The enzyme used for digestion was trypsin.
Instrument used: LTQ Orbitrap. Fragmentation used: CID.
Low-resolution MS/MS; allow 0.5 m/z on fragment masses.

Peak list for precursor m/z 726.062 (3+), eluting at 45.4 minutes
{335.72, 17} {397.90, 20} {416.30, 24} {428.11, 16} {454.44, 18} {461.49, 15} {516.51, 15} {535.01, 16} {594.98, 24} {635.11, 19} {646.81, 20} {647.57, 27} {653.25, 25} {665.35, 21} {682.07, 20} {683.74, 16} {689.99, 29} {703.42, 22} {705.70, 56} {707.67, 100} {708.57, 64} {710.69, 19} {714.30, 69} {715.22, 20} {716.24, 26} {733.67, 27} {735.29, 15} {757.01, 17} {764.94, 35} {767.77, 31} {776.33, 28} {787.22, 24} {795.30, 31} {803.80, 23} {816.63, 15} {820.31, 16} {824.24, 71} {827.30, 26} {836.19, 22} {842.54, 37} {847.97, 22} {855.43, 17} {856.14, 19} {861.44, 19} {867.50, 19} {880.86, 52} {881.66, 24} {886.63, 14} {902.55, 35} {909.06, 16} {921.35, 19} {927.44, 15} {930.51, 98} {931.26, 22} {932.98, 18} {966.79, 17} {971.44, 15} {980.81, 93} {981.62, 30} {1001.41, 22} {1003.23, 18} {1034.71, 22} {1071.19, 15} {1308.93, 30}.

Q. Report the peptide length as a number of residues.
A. Peptide length = 19 residues.

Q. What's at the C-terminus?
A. R, that is, arginine.

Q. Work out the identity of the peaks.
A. y16^2 at 930.51, y17^2 at 980.81, y14^2 at 824.24, y15^2 at 880.86, y13^2 at 767.77, b4 at 416.30, y12^2 at 703.42, b18^2 at 1001.41, y11^2 at 646.81, b8-NH3 at 867.50

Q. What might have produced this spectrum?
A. SQTVLLEIGLEEMPAKYVR
Reliability: 99%
Next best: none

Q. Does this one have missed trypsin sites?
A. 1, C-terminal to K16.

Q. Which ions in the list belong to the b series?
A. b4 and b18.

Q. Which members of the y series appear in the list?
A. y11, y12, y13, y14, y15, y16 and y17.